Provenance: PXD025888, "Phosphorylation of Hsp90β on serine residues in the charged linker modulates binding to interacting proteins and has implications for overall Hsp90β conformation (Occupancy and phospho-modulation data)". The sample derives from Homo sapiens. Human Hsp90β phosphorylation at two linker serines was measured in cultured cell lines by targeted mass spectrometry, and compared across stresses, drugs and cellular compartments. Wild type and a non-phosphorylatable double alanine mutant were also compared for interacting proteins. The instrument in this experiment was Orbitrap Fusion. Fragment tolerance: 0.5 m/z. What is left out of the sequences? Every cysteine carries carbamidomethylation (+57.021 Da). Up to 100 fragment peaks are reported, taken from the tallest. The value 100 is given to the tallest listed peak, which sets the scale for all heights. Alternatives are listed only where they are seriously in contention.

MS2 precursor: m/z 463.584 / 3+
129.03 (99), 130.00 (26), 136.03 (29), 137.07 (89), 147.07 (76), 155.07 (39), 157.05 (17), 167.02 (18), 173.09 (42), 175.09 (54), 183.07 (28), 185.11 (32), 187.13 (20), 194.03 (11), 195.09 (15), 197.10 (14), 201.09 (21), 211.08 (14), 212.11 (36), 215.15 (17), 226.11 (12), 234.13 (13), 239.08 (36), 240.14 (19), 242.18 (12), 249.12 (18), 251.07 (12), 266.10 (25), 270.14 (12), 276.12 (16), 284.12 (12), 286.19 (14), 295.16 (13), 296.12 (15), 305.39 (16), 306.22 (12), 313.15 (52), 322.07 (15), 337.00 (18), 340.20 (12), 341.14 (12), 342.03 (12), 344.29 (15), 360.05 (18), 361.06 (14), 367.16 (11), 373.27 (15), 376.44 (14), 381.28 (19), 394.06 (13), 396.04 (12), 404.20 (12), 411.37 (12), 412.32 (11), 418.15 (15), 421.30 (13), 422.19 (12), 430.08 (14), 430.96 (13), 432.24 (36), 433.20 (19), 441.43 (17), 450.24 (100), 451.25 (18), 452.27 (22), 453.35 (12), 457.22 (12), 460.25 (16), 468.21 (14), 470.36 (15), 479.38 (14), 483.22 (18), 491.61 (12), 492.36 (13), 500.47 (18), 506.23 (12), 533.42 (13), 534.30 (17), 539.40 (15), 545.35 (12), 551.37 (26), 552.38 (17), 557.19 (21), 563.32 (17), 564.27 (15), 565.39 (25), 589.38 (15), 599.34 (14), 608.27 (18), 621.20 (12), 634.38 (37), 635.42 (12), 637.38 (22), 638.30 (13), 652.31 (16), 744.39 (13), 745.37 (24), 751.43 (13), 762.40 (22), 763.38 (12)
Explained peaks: 155.07 is y1, 212.11 is y2, 313.15 is y3, 450.24 is y4, 563.32 is y5, 634.38 is y6, 762.40 is y7, 551.37 is y10²⁺, 175.09 is b2, 470.36 is b9²⁺, 589.38 is b11²⁺, 137.07 is y1-H2O, 432.24 is y4-H2O, 270.14 is b3-H2O, 147.07 is a2, 157.05 is b2-H2O or y3²⁺, 451.25 is y4 M+1, 635.42 is y6 M+1, 763.38 is y7 M+1
Suggested sequence: SSLTTHQAIHTGK[Label:13C(6)15N(2)]
Probability correct: 99%
Competing matches: none
Mods: a heavy SILAC label on K13; Molecular formula: C52[13C]6H97N17[15N]2O20; Bonds covered: 9 of 12; Measured neutral mass: 1387.730 Da